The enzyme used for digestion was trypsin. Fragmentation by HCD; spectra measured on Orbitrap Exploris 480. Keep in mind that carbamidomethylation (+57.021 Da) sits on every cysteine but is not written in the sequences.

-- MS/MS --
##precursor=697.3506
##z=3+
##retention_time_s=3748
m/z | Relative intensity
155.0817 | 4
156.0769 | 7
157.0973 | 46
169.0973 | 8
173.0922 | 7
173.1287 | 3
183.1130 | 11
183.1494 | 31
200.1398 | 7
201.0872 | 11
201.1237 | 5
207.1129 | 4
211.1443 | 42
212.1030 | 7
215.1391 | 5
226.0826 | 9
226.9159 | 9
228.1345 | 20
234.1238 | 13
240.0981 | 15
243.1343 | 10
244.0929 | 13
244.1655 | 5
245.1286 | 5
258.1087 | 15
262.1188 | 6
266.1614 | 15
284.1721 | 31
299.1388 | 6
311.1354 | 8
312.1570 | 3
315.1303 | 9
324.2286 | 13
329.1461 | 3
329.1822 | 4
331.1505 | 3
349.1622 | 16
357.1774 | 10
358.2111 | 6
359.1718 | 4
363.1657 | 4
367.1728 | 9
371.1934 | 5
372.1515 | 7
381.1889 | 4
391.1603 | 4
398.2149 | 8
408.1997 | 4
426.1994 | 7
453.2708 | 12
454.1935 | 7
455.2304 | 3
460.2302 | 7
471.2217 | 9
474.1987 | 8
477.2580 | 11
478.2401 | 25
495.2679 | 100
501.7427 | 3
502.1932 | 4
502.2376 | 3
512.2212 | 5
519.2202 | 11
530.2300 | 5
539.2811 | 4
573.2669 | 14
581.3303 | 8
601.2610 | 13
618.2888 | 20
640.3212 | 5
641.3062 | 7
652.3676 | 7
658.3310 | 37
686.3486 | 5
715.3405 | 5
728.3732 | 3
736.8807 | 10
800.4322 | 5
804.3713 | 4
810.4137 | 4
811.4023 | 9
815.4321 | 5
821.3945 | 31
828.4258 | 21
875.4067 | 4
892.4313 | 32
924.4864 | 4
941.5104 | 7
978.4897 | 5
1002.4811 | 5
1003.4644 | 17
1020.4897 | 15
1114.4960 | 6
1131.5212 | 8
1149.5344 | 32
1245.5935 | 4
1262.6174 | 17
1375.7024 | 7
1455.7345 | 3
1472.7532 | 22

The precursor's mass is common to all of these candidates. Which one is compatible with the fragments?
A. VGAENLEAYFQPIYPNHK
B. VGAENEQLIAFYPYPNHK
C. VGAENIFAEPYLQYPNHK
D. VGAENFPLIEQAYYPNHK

VGAENFPLIEQAYYPNHK, option D. Match counts for b and y ions: 9 for A, 9 for B, 9 for C and 21 for D.

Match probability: 99%
Fragment ions: 495.2679 y4; 157.0973 b2; 211.1443 internal-PL; 658.3310 y5; 892.4313 y7; 1149.5344 y9; 183.1494 internal-PL-28; 821.3945 y6; 284.1721 y2; 478.2401 y4-17; 1472.7532 y12; 828.4258 b8; 618.2888 b6; 228.1345 b3; 1003.4644 y8-17; 1262.6174 y10; 349.1622 internal-PNH; 266.1614 y2-18; 258.1087 internal-EQ; 240.0981 internal-EQ-18; 1020.4897 y8; 234.1238 internal-NF-28; 324.2286 internal-PLI; 244.0929 internal-EN; 601.2610 b6-17; 453.2708 internal-PLIE; 201.0872 internal-AE; 477.2580 y4-18; 243.1343 internal-IE; 736.8807 y12^2; 357.1774 b4; 315.1303 internal-AEN; 471.2217 b5; 226.0826 internal-EN-18; 811.4023 b8-17; 398.2149 y3; 1131.5212 y9-18; 311.1354 internal-EQA-18; 581.3303 internal-PLIEQ; 173.0922 internal-AE-28; 454.1935 b5-17; 200.1398 a3; 652.3676 internal-PLIEQA; 641.3062 y5-17; 1375.7024 y11; 372.1515 internal-GAEN; 941.5104 b9; 212.1030 internal-PN; 262.1188 internal-NF; 358.2111 internal-FPL; 800.4322 a8; 245.1286 internal-FP; 715.3405 b7; 215.1391 internal-IE-28; 371.1934 internal-IEQ; 329.1822 a4; 391.1603 internal-ENF; 1245.5935 y10-17; 875.4067 y7-17; 804.3713 y6-17; 359.1718 internal-NFP; 810.4137 y13^2; 924.4864 b9-17; 381.1889 y3-17; 363.1657 internal-QAY; 502.2376 y8-17^2; 728.3732 y12-17^2; 1455.7345 y12-17; 329.1461 internal-EQA